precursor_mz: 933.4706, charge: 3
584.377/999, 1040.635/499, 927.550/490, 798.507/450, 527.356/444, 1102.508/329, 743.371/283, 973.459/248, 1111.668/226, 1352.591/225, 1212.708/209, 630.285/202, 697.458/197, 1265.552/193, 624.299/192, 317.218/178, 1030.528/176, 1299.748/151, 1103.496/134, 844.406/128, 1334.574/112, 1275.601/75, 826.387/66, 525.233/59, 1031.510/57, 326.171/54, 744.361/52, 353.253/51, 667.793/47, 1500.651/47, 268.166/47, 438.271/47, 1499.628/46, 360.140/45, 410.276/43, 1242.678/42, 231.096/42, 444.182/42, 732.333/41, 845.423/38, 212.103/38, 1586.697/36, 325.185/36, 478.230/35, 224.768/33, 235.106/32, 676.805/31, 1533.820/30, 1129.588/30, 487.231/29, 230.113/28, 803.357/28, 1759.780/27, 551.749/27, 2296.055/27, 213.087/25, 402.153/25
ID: DRGDSVLTEEYSFSTALETIGPLGIK 99%
PTMs: none
Calculated mass: 2797.4022 Da
Precursor error: -4.4 ppm
Cleavages seen: 18 of 25
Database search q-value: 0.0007
Protein: aromatic-amino-acid transaminase (BJF96_g4713, A0A2J8C4K0)
Position in protein: 233-258
Organism: Verticillium dahliae
Order not shown by the fragments: D1-D4, S5-V6, P22-L23, G24-K26
Peak labels:
584.38,y6
1040.64,y10
927.55,y9
798.51,y8
527.36,y5
1102.51,b10
743.37,b7
973.46,b9
1111.67,y11
1352.59,b12
1212.71,y12
630.29,b6
697.46,y7
1265.55,b11
317.22,y3
1299.75,y13
844.41,b8
1334.57,b12-H2O
667.79,b12-H2O^2
268.17,int. IGP
360.14,int. TEE
231.10,int. TE
444.18,b4
1586.70,b14
325.19,int. GPLG
478.23,b9-H2O^2
235.11,int. SF
676.81,b12^2
487.23,b9^2
551.75,b10^2
213.09,int. TE-H2O

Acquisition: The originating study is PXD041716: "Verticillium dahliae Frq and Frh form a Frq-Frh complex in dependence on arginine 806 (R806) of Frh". Derived from Verticillium dahliae JR2. Experimental condition: strain: JR2; material: mycelium; medium: simulated xylem medium; time: 2 days; extract: GFP pull-down eluate. Proteins were subjected to digestion with trypsin. Tandem mass spectra were obtained on Q Exactive HF. The software merged each recognised isotope cluster into one peak at charge 1.